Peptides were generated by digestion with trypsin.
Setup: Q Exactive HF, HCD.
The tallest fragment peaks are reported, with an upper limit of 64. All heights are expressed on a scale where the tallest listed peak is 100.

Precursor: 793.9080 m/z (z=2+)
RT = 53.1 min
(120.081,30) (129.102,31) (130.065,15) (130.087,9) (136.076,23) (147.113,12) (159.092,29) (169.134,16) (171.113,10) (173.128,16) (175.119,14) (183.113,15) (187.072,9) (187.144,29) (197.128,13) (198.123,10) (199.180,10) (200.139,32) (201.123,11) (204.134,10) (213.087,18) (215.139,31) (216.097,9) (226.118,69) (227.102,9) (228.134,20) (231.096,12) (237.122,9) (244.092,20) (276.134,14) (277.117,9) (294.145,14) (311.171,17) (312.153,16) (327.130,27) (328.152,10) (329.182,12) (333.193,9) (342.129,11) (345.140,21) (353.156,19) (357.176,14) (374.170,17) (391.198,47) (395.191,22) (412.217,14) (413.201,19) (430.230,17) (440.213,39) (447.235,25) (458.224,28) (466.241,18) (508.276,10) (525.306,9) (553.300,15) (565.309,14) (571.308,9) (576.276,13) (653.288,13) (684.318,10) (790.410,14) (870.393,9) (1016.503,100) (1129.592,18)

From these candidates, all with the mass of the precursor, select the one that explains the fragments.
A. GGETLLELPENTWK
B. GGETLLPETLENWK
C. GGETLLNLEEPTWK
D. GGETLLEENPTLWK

B
b and y ions with a match: 9 for A, 11 for B, 9 for C and 9 for D.

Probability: 99%
Annotated peaks:
y1-H2O 129.102
y1-NH3 130.087
y1 147.113
W immonium 159.092
a3 216.097
b3 244.092
b4-H2O 327.130
int. PET 328.152
y2 333.193
b4 345.140
int. LEN 357.176
a5 430.230
b5-H2O 440.213
y3 447.235
b5 458.224
b6-H2O 553.300
b6 571.308
y4 576.276
int. PETLEN 684.318
y6 790.410
y8 1016.503
y9 1129.592